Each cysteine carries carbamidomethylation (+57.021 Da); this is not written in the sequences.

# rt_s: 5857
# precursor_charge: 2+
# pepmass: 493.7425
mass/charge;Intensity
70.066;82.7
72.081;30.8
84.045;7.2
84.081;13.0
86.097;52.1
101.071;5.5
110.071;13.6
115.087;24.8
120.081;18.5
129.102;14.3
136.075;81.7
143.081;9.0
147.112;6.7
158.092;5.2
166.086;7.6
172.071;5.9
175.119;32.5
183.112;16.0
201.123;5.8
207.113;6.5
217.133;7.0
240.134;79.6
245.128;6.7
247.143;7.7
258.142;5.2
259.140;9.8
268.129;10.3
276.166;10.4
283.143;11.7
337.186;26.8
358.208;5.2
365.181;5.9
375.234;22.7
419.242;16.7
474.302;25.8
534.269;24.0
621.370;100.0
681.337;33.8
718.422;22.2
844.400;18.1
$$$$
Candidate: AAYFDMIR
Conf.: high
Calculated monoisotopic mass: 985.4691 Da; Share of listed intensity explained: 36%; Precursor neutral mass: 985.470 Da
What each peak is: 175.119 y1; 419.242 y3; 534.269 y4; 681.337 y5; 844.400 y6; 143.081 b2; 158.092 y1-NH3; 115.087 a2; 86.097 L/I immonium; 120.081 F immonium; 136.075 Y immonium

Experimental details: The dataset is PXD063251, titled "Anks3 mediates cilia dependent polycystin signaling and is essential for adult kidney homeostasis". The biological material was derived from Mus musculus. The study asks how Anks3 mediates cilia-dependent polycystin signaling in the kidney. Anks3 was immunoprecipitated from primary kidney cell cultures of an inducible Pkd1 conditional mouse line, with (Pkd1 knockout) or without (wild type) in vitro doxycycline induction, three mice each. The Anks3 interactors and phosphorylation changes were compared by label-free proteomics. Recorded for this sample: strain: Pkd1 flox/flox; Pax8rtTA; TetOCre; material: primary kidney cell culture; extract: anti-Anks3 immunoprecipitate, 75 kDa gel band. Peptides were generated by digestion with trypsin. Acquisition was done on Q Exactive Plus.